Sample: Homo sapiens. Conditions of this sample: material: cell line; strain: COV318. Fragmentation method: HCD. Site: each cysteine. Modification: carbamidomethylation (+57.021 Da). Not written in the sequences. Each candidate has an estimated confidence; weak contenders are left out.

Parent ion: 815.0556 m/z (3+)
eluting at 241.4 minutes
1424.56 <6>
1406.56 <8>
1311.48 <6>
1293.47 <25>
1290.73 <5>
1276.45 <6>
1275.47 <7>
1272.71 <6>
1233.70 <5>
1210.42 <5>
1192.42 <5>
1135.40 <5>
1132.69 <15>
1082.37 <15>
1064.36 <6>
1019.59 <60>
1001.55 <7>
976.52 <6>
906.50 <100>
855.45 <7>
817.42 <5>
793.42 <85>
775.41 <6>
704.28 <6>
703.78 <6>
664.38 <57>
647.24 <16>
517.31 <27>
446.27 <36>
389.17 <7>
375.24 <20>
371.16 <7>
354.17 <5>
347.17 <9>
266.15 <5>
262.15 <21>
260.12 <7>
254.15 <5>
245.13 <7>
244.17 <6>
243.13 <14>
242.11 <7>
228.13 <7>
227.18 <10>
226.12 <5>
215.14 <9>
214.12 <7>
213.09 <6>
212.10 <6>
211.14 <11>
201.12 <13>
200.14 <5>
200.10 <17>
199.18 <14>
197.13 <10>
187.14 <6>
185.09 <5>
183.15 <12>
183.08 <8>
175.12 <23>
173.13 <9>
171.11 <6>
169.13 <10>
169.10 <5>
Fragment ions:
y1	175.12
y2	262.15
y3	375.24
y4	446.27
y5	517.31
y6	664.38
y7	793.42
y8	906.50
y9	1019.59
y10	1132.69
b9	1082.37
b11	1210.42
b12	1311.48
b13	1424.56
y2-NH3	245.13
y7-H2O	775.41
b9-H2O	1064.36
b10-H2O	1135.40
b11-H2O	1192.42
b12-H2O	1293.47
b13-H2O	1406.56
internal LS-CO	173.13
internal TL-CO	187.14
internal TL-H2O	197.13
internal LI-CO	199.18
internal LS	201.12
internal TL	215.14
internal LI	227.18
internal LE	243.13
Matches:
- [Acetyl]-TETDTCTACAGTLILEFAALSR: 99%
Mods: acetylation on the N-terminus
Molecular formula: C102H167N27O38S2
Calculated mass: 2442.1407 Da
Precursor mass error: +1.8 ppm